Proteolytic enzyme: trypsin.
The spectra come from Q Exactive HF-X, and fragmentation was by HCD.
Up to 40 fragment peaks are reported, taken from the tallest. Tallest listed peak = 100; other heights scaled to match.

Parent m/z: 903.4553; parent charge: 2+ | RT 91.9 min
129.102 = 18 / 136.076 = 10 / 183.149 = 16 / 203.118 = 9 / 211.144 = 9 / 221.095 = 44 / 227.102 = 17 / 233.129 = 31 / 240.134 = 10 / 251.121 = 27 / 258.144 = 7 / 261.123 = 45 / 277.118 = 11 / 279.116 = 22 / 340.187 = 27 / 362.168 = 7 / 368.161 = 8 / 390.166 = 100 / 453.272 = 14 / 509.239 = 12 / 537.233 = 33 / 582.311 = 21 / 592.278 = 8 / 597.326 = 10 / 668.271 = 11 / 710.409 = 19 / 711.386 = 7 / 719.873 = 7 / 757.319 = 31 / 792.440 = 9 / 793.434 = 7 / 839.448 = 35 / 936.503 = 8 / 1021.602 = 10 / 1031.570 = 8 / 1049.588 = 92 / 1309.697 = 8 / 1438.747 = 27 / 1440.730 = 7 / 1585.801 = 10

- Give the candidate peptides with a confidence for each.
  KEPELLEPIPYEFMA, probability 99%

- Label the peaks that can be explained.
  136.076: Imm-Y, 183.149: internal-PI-CO, 211.144: internal-PI, 221.095: y2, 227.102: internal-EP, 233.129: internal-PY-CO, 240.134: b2-H2O, 251.121: internal-FM-CO, 258.144: b2, 261.123: internal-PY, 277.118: internal-EF, 279.116: internal-FM, 340.187: internal-PEL, 368.161: y3, 390.166: internal-PYE, 453.272: internal-PELL, 537.233: internal-PYEF, 582.311: internal-PELLE, 597.326: b5, 668.271: internal-PYEFM, 710.409: b6, 719.873: b12 2+, 757.319: y6, 839.448: b7, 936.503: b8, 1031.570: b9-H2O, 1049.588: b9, 1309.697: b11, 1438.747: b12, 1585.801: b13

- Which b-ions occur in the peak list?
  b2, b5, b6, b7, b8, b9, b11, b12 and b13.

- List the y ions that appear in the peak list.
  y2, y3 and y6.

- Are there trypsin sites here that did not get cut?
  Cleavage did not occur after K1; the total is 1.